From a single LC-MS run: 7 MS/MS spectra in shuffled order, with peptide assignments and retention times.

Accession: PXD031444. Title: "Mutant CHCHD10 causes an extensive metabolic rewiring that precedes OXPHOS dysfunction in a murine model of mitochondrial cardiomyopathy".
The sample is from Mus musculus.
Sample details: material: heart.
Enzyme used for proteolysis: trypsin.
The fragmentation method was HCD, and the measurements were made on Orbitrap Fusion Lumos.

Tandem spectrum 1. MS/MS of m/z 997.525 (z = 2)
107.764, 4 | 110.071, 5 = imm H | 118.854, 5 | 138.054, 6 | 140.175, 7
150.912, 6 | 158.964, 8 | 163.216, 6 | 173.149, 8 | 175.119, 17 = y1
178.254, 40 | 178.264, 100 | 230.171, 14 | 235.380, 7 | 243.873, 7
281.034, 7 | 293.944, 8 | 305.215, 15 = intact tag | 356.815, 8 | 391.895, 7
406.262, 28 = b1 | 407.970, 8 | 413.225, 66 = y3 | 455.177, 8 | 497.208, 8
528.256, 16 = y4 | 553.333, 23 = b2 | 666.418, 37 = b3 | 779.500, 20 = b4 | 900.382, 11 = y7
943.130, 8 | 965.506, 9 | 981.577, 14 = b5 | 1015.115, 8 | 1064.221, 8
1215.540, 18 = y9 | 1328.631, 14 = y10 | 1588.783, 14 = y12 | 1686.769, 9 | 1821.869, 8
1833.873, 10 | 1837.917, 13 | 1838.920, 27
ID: (+304.21)-TFLIW(+15.99)INEEDHTR
Confidence: strong
Retention time: 73.5 min

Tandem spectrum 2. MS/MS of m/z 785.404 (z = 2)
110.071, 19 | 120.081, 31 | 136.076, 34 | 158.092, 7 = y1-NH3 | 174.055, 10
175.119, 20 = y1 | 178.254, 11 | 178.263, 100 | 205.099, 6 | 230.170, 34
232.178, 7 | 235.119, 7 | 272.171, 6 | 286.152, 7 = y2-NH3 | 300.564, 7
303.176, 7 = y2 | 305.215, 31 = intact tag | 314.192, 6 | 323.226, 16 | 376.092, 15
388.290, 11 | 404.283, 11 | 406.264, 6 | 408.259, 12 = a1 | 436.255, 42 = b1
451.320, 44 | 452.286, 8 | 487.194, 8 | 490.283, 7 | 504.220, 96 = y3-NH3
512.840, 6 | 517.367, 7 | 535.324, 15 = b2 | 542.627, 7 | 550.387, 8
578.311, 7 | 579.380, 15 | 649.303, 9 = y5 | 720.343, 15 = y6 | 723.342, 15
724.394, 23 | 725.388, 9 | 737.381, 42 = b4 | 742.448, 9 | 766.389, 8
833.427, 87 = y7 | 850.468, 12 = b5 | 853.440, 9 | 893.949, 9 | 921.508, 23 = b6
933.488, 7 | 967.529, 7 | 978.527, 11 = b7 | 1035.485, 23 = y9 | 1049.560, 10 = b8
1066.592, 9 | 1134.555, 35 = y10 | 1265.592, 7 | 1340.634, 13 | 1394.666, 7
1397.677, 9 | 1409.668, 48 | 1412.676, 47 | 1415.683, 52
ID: (+304.21)-MVSDIAGAW(+31.99)QR
Confidence: strong
Retention time: 62.6 min

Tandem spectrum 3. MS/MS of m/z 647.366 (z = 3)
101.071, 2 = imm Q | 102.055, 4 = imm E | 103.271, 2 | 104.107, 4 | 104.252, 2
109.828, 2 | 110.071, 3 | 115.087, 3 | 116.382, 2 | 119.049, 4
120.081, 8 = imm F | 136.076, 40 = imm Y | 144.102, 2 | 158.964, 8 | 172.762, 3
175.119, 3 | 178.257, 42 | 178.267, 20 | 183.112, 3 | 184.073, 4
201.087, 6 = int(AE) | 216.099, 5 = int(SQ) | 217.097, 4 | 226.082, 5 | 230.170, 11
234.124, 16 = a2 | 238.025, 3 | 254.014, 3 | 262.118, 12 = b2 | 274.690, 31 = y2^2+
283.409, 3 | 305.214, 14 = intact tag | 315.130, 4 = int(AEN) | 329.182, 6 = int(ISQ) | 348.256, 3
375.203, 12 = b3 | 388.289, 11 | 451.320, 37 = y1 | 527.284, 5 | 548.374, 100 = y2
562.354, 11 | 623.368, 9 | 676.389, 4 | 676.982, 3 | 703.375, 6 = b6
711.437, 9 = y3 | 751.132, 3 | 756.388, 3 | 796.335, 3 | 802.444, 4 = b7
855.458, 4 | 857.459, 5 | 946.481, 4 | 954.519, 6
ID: NFISQIVAENLYPK(+304.21)
Confidence: very strong
Retention time: 98.2 min

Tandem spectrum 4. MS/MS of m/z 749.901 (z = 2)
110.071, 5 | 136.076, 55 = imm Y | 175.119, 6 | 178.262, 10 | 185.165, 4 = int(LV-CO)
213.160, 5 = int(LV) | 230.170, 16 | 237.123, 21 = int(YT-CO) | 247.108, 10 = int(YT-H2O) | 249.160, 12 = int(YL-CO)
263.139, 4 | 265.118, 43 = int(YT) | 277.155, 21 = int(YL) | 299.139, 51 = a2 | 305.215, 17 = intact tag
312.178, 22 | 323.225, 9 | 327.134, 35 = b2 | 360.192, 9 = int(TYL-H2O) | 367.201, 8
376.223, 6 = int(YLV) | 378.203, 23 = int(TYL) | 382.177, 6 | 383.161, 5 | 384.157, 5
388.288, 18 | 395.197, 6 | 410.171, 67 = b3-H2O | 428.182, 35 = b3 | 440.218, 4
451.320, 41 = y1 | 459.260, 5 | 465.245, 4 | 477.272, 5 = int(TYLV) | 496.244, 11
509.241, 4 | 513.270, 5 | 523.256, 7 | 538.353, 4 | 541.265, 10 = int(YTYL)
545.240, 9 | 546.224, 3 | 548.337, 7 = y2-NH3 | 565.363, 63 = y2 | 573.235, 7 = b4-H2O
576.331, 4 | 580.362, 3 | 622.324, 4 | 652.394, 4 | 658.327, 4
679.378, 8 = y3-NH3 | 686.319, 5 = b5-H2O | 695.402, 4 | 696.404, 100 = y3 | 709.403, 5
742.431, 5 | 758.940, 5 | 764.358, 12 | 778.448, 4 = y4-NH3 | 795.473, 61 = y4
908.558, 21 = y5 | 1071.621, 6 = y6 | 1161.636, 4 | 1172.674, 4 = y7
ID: YYTYLVMNK(+304.21)
Confidence: very strong
Retention time: 59.1 min

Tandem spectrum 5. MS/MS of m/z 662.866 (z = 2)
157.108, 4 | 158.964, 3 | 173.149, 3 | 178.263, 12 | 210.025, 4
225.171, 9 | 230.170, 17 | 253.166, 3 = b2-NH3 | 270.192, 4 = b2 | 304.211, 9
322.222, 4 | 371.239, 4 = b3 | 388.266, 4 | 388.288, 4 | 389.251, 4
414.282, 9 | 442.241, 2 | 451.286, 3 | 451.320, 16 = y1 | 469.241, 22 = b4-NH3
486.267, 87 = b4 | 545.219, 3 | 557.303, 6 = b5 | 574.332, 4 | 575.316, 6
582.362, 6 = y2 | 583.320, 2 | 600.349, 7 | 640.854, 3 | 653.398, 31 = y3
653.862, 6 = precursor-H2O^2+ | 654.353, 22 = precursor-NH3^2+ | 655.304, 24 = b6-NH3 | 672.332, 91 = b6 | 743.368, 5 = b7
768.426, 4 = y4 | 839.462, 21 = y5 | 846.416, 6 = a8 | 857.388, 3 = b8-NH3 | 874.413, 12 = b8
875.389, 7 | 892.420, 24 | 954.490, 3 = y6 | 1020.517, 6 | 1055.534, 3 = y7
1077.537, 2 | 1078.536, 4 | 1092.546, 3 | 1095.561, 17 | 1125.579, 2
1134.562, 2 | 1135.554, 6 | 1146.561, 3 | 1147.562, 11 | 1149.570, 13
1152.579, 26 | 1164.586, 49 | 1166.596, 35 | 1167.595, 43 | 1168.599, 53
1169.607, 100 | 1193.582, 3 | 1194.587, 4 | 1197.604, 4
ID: RLTDADAMK(+304.21)
Confidence: very strong
Retention time: 19.2 min

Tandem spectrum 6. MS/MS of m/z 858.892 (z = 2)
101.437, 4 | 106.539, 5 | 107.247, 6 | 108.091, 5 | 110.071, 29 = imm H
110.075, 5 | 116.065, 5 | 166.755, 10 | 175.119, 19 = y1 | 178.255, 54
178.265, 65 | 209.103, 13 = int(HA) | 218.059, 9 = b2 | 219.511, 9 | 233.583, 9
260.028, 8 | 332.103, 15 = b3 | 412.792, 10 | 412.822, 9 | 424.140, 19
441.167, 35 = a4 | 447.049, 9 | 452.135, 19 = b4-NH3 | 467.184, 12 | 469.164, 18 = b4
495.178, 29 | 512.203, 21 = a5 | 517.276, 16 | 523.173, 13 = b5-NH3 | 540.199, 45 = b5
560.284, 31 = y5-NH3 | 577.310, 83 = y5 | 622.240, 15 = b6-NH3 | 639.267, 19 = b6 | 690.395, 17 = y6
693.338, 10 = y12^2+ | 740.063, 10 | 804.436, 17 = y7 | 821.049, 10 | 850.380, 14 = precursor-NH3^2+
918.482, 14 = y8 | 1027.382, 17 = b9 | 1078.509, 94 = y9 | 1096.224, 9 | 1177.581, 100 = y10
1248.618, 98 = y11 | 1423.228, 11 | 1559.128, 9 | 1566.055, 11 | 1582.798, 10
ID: C(+57.02)GNHAVC(+57.02)NNLPGTFR
Confidence: very strong
Retention time: 24.5 min

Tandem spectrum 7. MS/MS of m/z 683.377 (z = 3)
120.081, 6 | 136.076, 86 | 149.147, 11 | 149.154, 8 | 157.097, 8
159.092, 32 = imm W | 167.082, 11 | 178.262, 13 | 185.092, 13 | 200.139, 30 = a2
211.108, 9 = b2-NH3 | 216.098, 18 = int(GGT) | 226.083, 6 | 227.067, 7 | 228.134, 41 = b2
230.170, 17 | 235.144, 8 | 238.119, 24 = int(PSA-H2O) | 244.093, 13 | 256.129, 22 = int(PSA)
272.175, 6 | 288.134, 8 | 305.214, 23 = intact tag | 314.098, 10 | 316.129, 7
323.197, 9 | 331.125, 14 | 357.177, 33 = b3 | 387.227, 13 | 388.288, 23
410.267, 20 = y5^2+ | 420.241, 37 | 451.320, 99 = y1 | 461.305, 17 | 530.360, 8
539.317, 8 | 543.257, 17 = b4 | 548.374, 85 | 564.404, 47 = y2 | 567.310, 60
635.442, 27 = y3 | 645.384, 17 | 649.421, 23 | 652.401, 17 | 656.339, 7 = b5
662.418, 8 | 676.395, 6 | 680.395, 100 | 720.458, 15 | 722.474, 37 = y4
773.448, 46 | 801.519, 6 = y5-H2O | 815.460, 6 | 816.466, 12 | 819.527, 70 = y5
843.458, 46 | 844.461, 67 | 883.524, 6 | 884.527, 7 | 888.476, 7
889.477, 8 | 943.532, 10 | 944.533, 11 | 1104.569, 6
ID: NLEWIAGGTWTPSALK(+304.21)
Confidence: very strong
Retention time: 89.5 min